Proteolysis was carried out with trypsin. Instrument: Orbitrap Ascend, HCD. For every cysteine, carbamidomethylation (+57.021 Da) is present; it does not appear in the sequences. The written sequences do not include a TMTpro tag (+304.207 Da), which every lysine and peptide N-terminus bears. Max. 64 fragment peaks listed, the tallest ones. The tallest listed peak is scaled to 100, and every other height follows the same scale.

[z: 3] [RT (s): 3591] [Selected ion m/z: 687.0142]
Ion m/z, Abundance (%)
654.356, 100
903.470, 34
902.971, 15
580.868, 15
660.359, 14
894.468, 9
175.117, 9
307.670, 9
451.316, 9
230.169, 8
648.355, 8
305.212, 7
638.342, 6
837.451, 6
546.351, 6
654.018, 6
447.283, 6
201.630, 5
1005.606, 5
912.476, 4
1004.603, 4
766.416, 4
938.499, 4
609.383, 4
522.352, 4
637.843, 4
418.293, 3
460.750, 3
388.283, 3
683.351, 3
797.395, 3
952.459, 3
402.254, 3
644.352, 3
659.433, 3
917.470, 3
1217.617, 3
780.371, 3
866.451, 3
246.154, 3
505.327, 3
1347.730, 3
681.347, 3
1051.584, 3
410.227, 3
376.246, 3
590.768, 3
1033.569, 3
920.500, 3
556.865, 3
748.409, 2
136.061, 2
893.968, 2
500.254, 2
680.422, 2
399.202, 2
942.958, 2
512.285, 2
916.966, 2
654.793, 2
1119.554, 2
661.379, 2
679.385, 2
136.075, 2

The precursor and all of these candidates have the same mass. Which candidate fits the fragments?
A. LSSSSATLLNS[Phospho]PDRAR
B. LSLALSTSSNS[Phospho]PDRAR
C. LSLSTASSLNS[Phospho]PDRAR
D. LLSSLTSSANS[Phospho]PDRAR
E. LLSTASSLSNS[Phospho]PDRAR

It is A, LSSSSATLLNS[Phospho]PDRAR. Match counts for b and y ions: 13 for A, 8 for B, 9 for C, 7 for D and 7 for E.

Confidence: 99%
What each peak is:
175.117	y1
246.154	y2
402.254	y3
201.630	y3++
307.670	y5++
418.293	b1
505.327	b2
679.385	b4
766.416	b5
837.451	b6
938.499	b7
1051.584	b8
942.958	b15++
500.254	y4-NH3
683.351	y6-H3PO4
797.395	y7-H3PO4
399.202	y7-H3PO4++
512.285	y9-H3PO4++
661.379	b4-H2O
748.409	b5-H2O
920.500	b7-H2O
1033.569	b8-H2O
1347.730	b11-H3PO4
893.968	b15-H3PO4++
654.356	prec-H3PO4+++
681.347	prec-NH3+++
305.212	cleaved tag